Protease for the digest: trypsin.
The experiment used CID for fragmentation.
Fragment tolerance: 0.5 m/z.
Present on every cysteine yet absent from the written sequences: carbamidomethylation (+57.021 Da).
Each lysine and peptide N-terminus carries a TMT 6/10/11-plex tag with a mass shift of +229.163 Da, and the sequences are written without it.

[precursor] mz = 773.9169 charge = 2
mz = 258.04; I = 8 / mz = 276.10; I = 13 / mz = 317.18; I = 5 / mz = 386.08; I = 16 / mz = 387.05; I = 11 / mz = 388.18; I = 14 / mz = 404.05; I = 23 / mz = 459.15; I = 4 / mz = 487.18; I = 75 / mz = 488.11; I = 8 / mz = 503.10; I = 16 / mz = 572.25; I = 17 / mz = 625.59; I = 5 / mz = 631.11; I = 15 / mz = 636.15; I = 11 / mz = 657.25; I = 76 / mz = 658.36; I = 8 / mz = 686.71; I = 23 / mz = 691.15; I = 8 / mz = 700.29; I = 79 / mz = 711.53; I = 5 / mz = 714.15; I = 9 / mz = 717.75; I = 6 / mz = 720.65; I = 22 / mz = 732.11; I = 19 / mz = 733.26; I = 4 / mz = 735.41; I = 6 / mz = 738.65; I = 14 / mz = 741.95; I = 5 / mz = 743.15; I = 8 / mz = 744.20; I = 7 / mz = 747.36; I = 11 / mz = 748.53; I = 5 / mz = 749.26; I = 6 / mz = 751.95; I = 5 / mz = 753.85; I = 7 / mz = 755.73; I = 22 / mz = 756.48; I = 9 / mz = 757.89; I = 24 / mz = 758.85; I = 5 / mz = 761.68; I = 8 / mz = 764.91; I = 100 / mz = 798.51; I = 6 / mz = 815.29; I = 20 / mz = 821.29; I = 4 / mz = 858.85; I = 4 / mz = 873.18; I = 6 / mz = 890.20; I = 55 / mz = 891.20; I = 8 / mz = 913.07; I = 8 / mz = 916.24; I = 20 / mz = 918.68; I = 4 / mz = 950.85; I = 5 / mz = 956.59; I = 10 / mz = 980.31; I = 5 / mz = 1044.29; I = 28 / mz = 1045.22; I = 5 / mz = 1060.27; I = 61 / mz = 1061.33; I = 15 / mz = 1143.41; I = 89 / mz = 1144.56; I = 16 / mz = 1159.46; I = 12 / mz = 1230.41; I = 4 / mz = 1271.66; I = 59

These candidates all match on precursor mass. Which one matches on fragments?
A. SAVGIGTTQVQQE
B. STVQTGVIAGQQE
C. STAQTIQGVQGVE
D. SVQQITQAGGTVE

Chosen: A (SAVGIGTTQVQQE). Per candidate, the matched b and y ions number 19 for A, 7 for B, 2 for C and 2 for D.

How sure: near certain, 99%
Peak identities:
precursor-H2O++	764.91
b10	1143.41
b5	657.25
b3	487.18
y10	1060.27
b11	1271.66
y8	890.20
b9	1044.29
y3	404.05
b8	916.24
b7	815.29
y6	732.11
y3-H2O	386.08
b10 isotope	1144.56
y4	503.10
y5	631.11
y10 isotope	1061.33
b2	388.18
y2	276.10
y11	1159.46
b6 or y6-H2O	714.15
y8 isotope	891.20
b3 isotope	488.11
b5 isotope	658.36
y2-H2O	258.04
y8-NH3	873.18
b1	317.18
b9 isotope	1045.22
y6 isotope	733.26
y12	1230.41
a3	459.15